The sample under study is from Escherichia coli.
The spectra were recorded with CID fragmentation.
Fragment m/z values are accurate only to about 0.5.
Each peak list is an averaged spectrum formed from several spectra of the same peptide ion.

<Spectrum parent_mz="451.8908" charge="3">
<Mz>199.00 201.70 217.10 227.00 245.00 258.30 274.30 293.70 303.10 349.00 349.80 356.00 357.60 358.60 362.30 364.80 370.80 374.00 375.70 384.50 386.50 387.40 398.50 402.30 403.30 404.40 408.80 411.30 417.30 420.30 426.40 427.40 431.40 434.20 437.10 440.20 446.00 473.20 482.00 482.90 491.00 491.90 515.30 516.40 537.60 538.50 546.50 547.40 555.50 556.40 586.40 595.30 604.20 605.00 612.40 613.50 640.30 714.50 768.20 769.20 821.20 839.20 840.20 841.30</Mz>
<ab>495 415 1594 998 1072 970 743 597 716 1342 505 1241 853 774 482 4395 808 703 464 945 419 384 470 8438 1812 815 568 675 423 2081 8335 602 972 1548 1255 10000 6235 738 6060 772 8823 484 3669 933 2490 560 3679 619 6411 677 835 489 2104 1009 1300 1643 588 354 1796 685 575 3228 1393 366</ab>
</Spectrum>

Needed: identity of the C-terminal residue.
That is lysine (K).

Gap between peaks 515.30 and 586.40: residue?
Subtraction gives 71.10, which matches the residue mass of alanine (A) (71.04).

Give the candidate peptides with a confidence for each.
C(pyrocam)TEEHQAIVRK, high, 99%

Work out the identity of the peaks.
201.70 -> y3^2+, 217.10 -> a2, 227.00 -> b2-18, 245.00 -> b2, 258.30 -> y4^2+, 293.70 -> y5^2+, 303.10 -> y2, 356.00 -> b3-18, 357.60 -> y6^2+, 370.80 -> y9^3+, 374.00 -> b3, 384.50 -> b6^2+, 402.30 -> y3, 403.30 -> y3 13C, 420.30 -> b7^2+, 426.40 -> y7^2+, 446.00 -> prec-18^3+, 491.00 -> y8^2+, 515.30 -> y4, 516.40 -> y4 13C, 555.50 -> y9^2+, 586.40 -> y5, 604.20 -> b10^2+, 640.30 -> b5, 714.50 -> y6, 768.20 -> b6, 769.20 -> b6 13C, 821.20 -> b7-18, 839.20 -> b7, 840.20 -> b7 13C

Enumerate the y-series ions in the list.
y2, y3, y4, y5, y6, y7, y8 and y9.